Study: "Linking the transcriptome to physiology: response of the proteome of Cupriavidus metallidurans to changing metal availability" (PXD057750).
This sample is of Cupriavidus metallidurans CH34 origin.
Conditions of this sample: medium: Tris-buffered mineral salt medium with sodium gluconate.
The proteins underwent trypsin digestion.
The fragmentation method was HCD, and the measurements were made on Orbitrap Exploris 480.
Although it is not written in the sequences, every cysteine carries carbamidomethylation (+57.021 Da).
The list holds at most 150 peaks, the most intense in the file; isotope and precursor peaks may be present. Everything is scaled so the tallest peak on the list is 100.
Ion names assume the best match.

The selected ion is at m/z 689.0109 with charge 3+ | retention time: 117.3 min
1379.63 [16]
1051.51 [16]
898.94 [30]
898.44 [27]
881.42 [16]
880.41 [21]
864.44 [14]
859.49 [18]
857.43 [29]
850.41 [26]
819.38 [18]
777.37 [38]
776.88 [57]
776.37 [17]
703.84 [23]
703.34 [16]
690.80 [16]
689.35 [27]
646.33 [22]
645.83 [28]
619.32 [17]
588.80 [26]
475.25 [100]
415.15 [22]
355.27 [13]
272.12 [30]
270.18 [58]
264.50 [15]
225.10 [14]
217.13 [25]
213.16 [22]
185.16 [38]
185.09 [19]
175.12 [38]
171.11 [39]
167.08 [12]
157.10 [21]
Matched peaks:
475.25  y5
819.38  y8
1379.63  y13
898.44  y17 2+
171.11  b2
270.18  b3
898.94  y17 2+ 13C
Top hit: GLVVLGFPSNDFSQEPGSSK, probability 90%
Formula: C92H141N23O31 | Theoretical neutral mass: 2064.0164 Da | Precursor mass error: -2.7 ppm | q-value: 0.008 | Protein's organism: Cupriavidus metallidurans | Order taken from the database: G1-L2, V4-F7, P8-F12, S13-E15, P16-K20